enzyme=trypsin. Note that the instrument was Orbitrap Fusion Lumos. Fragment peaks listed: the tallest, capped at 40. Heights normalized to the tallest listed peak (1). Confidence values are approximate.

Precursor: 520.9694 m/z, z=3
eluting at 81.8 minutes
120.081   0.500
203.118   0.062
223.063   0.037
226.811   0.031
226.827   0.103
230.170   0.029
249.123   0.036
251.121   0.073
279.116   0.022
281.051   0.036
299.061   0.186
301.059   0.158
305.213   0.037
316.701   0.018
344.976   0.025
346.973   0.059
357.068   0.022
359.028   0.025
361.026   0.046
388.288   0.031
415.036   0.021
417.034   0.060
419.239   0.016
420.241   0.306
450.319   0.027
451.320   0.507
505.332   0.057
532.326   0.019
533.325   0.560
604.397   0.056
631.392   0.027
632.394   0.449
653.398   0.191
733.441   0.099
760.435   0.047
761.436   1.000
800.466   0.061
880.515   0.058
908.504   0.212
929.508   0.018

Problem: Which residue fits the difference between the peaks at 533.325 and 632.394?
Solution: The step is 99.069; valine (V) has residue mass 99.068 and matches it.

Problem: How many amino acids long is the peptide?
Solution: 8 residues.

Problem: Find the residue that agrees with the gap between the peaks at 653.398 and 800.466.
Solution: A gap of 147.068 fits phenylalanine (F), residue mass 147.068.

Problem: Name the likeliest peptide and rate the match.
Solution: [TMTpro]-DLVEFMAK[TMTpro]
Assignment confidence: 99%
Other possibilities: nothing close

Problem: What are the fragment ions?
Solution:
| m/z | ion |
|---|---|
| 120.081 | imm. F |
| 251.121 | int FM-CO |
| 279.116 | int FM |
| 305.213 | intact tag |
| 420.241 | b1 |
| 451.320 | y1 |
| 505.332 | a2 |
| 533.325 | b2 |
| 604.397 | a3 |
| 632.394 | b3 |
| 653.398 | y3 |
| 733.441 | a4 |
| 761.436 | b4 |
| 800.466 | y4 |
| 880.515 | a5 |
| 908.504 | b5 |
| 929.508 | y5 |